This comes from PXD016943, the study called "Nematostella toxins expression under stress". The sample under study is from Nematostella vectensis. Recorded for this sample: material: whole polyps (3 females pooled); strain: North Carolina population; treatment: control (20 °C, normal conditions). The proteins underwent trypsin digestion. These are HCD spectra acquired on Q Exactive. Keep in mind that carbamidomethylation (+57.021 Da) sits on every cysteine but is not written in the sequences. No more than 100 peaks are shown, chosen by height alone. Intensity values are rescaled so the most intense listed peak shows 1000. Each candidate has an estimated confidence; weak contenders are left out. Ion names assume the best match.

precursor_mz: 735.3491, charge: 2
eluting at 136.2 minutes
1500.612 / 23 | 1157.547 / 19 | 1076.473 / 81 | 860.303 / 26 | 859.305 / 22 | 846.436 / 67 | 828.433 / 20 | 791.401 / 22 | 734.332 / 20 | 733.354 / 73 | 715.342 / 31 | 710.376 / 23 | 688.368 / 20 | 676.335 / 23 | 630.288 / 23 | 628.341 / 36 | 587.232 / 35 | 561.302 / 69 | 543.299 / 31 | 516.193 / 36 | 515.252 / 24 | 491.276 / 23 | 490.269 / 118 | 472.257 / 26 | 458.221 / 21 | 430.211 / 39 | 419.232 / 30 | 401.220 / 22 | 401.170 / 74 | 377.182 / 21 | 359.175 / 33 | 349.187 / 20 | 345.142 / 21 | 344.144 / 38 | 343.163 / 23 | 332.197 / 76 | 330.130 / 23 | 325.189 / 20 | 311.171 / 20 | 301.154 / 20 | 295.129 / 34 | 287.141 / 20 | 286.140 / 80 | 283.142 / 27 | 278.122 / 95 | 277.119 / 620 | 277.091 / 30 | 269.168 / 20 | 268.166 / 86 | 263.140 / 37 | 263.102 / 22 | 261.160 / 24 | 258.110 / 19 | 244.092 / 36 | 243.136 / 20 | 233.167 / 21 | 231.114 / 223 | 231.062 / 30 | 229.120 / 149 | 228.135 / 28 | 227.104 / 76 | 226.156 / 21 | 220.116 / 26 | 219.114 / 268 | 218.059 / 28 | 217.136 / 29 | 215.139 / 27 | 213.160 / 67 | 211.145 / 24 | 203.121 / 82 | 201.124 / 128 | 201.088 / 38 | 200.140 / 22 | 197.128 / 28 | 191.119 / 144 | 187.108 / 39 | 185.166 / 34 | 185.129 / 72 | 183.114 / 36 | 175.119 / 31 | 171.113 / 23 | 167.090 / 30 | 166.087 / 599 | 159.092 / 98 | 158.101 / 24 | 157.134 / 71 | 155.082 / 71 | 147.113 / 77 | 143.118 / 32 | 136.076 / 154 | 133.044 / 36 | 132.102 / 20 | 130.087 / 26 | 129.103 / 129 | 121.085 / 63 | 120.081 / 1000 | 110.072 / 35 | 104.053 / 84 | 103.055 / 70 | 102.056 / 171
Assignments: y(1) = 166.087, y(2) = 295.129, b(2) = 219.114, b(3) = 332.197, b(4) = 419.232, b(5) = 490.269, b(6) = 561.302, b(7) = 676.335, b(8) = 733.354, b(9) = 846.436, b(11) = 1076.473, y(2)-H2O = 277.119, b(4)-H2O = 401.220, b(5)-H2O = 472.257, b(6)-H2O = 543.299, b(8)-H2O = 715.342, b(9)-H2O = 828.433, b(12)-H2O = 1157.547, a(2) = 191.119, int GI-CO = 143.118, int GI = 171.113, int LS-H2O = 183.114, int LS = 201.124, int ID = 229.120, int DD = 231.062, int FL-CO = 233.167, int ADG = 244.092, int AAD = 258.110, int FL = 261.160, int DGI = 286.140, int DDV = 330.130, int IDD = 344.144, int SAAD = 345.142, int DGID = 401.170, imm(E) = 102.056, imm(F) = 120.081, imm(F) isotope = 121.085, y(1) isotope = 167.090, b(2) isotope = 220.116, y(2)-H2O isotope = 278.122, int DGI isotope = 287.141, b(5) isotope = 491.276
Match: AFLSAADGIDDVEF
Chance of being right: 99%
PTMs: none; Monoisotopic mass: 1468.6722 Da; Precursor mass error: +7.8 ppm; Cleavages seen: 11 of 13; Source protein: Protein disulfide-isomerase (NEMVEDRAFT_v1g118540, A7SHH5); Precursor neutral mass: 1468.684 Da; Cleavage: one end was not made by the enzyme